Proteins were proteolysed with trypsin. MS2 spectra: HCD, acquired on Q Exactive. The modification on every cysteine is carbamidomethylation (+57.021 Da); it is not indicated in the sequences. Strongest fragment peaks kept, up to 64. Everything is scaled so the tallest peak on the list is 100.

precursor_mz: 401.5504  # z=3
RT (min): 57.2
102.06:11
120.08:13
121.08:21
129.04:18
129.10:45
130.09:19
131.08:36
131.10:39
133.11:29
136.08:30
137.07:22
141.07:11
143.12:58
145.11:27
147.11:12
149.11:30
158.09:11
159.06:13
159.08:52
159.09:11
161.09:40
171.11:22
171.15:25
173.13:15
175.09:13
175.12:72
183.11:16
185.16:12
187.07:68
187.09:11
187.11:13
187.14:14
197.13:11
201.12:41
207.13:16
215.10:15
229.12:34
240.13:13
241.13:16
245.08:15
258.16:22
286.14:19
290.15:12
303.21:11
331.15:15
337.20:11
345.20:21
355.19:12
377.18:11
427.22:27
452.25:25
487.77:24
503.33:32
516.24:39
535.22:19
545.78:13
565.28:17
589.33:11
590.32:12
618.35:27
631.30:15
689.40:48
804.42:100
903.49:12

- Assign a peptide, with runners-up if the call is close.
  IDAVDADTVKR
P(correct): 0.99

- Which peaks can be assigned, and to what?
  175.12  y1
303.21  y2
503.33  y4
618.35  y5
689.40  y6
345.20  y6++
804.42  y7
903.49  y8
452.25  y8++
487.77  y9++
229.12  b2
158.09  y1-NH3
201.12  a2
286.14  int(DAV)

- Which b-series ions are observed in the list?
  b2.

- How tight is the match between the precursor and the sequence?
  The deviation from the calculated m/z of 401.5507 is -0.7 ppm.

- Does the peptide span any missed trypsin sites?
  Cleavage was missed after K10, for a total of 1.

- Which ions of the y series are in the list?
  y1, y2, y4, y5, y6, y7, y8 and y9.